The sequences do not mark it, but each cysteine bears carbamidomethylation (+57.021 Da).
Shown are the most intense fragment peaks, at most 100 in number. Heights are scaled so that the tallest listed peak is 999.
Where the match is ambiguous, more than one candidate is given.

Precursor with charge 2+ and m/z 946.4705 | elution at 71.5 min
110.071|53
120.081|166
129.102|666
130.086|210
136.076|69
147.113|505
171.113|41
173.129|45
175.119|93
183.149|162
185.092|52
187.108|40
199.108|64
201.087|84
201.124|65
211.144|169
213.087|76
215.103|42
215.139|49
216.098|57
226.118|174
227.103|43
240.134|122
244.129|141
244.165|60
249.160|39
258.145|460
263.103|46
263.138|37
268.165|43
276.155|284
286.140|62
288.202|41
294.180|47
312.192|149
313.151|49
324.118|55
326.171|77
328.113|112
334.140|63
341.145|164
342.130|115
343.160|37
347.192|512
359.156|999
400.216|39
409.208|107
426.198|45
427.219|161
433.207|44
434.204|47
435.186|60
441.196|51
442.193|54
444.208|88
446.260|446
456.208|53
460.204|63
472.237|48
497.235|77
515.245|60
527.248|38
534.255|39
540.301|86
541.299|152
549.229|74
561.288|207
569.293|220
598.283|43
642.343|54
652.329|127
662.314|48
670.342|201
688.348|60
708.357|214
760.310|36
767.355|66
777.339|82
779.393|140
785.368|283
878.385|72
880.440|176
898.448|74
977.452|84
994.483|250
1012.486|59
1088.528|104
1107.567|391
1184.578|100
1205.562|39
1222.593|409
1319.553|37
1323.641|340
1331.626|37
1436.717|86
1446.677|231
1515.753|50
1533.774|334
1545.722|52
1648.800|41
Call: KDDPLTN(deam)LNTAFDVAEK 99%
PTMs: deamidation on N7
Chemical formula: C82H130N20O31
Precursor error: +2.8 ppm
Intensity explained: 84%
Protein match: Alpha-actinin-1 (ACTN1, P12814)
Protein's organism: Homo sapiens
Matched peaks: 120.081 (Imm-F), 129.102 (y1-H2O), 130.086 (y1-NH3), 147.113 (y1), 171.113 (int VA), 183.149 (int PL-CO), 185.092 (int DP-CO), 187.108 (int DV-CO), 201.087 (int AE), 211.144 (int PL), 213.087 (int DP), 215.103 (int DV), 215.139 (int LT), 216.098 (int NT), 226.118 (b2-H2O), 227.103 (b2-NH3), 244.129 (b2), 258.145 (y2-H2O), 263.103 (int FD), 276.155 (y2), 286.140 (int DVA), 294.180 (int PLT-H2O), 312.192 (int PLT), 326.171 (int DPL), 328.113 (int DDP), 334.140 (int AFD), 341.145 (b3-H2O), 342.130 (b3-NH3), 343.160 (int N(deam)LN), 347.192 (y3), 359.156 (b3), 400.216 (int LNTA), 427.219 (int DPLT), 433.207 (int AFDV), 434.204 (int NTAF), 435.186 (int TAFD), 441.196 (int DDPL), 444.208 (int TN(deam)LN), 446.260 (y4), 456.208 (b4), 540.301 (int PLTN(deam)L), 541.299 (a5), 561.288 (y5), 569.293 (b5), 642.343 (a6), 652.329 (b6-H2O), 670.342 (b6), 708.357 (y6), 767.355 (b7-H2O), 779.393 (y7), 785.368 (b7), 880.440 (y8), 898.448 (b8), 977.452 (y9-NH3), 994.483 (y9), 1012.486 (b9), 1107.567 (y10), 1184.578 (b11), 1205.562 (y11-NH3), 1222.593 (y11), 1323.641 (y12), 1436.717 (y13), 1446.677 (b13), 1533.774 (y14), 1648.800 (y15)

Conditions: This sample is of Homo sapiens origin. Conditions of this sample: clinical group: histologically normal; time: adult; material: rectum; extract: basic reversed-phase peptide fractionation; method: basic reversed-phase fractionation, LTQ Orbitrap Elite; fraction: 05. Protein cleavage by trypsin. Acquired with HCD fragmentation.